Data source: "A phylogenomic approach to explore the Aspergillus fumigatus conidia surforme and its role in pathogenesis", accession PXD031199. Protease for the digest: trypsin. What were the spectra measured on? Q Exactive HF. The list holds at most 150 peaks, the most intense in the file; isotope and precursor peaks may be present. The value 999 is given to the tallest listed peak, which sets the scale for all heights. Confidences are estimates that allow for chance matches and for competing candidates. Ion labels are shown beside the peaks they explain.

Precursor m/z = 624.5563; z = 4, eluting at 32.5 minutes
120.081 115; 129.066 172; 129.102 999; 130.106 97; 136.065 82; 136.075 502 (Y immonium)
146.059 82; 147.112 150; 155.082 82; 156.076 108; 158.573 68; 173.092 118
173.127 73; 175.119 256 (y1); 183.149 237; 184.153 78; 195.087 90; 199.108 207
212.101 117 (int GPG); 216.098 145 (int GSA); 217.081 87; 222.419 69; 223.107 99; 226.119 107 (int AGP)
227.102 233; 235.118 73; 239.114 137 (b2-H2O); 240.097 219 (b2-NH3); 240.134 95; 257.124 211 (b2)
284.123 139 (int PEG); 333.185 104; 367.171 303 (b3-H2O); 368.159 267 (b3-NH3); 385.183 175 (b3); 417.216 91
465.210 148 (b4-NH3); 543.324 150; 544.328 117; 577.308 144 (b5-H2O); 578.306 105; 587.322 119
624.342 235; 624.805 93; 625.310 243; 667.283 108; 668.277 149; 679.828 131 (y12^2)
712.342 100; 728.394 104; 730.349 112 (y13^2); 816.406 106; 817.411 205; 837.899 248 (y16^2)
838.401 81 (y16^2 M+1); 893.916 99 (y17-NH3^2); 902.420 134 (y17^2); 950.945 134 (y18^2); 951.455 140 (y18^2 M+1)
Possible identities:
* QQQPLPEGSATAGPGRESYHTQR	fairly high, 90%
PTMs: none
Elemental formula: C104H163N35O37
Backbone bonds with an ion: 8 of 22
Residues whose order the peaks leave open: P4-L5, G8-A10, A12-Q22